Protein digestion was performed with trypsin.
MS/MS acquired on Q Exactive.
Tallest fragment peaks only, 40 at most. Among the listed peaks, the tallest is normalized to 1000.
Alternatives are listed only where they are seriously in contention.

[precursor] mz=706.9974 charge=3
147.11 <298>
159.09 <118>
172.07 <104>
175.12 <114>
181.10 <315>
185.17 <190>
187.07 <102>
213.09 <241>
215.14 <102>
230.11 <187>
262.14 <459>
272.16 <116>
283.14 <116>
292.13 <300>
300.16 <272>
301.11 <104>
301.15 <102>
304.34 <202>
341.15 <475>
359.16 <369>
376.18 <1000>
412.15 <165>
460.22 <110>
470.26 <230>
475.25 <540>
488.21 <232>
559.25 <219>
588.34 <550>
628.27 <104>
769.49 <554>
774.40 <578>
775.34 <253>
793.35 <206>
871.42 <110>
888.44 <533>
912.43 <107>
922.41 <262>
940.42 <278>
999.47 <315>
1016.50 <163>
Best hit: APDQFFSFYQNGELVNDK
Est. probability: 98%
Modifications: none
Calculated mass: 2117.9694 Da
Error: +0.4 ppm
Cleavages seen: 11 of 17
Measured neutral mass: 2117.970 Da
Assigned peaks: y1 147.11, int(NG) 172.07, int(GE) 187.07, int(PD) 213.09, y2 262.14, int(YQ) 292.13, int(GEL) 300.16, int(NGE) 301.11, int(PDQ) 341.15, y3-NH3 359.16, y3 376.18, y4 475.25, int(PDQF) 488.21, b5 559.25, y5 588.34, y7 774.40, b7-H2O 775.34, b7 793.35, y8-NH3 871.42, y8 888.44, a8 912.43, b8-H2O 922.41, b8 940.42, y9-NH3 999.47, y9 1016.50